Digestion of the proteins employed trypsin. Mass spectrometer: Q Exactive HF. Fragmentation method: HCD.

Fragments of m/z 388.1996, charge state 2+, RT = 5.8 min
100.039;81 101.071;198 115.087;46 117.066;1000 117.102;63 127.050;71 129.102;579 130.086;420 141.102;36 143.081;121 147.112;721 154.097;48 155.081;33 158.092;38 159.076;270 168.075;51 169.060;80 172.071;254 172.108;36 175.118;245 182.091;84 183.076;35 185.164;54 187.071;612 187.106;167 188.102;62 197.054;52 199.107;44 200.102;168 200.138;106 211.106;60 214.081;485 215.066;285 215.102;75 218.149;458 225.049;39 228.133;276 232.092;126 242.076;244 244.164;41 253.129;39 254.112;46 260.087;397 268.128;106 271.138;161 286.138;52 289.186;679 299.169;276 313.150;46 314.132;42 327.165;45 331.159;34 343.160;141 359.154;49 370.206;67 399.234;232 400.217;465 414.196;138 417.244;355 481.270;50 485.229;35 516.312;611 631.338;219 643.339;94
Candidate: [Carbamidomethyl]-SDVQAAK
Confidence: strong
Formula: C31H54N10O13
Monoisotopic mass: 774.3872 Da
Share of listed intensity explained: 70%
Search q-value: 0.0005
Stretches of unproven order: none
Annotated peaks: 147.112 [y1] | 218.149 [y2] | 289.186 [y3] | 417.244 [y4] | 516.312 [y5] | 631.338 [y6] | 260.087 [b2] | 359.154 [b3] | 129.102 [y1-H2O] | 130.086 [y1-NH3] | 200.138 [y2-H2O] | 399.234 [y4-H2O] | 400.217 [y4-NH3] | 242.076 [b2-H2O] | 117.066 [a1] | 232.092 [a2] | 331.159 [a3] | 115.087 [int(AA-CO)] | 143.081 [int(AA)] | 172.108 [int(QA-CO)] | 187.106 [int(DV-CO)] | 200.102 [int(QA)] | 215.102 [int(DV)] | 228.133 [int(VQ)] | 271.138 [int(QAA)] | 299.169 [int(VQA)] | 343.160 [int(DVQ)] | 370.206 [int(VQAA)] | 414.196 [int(DVQA)] | 101.071 [imm. Q]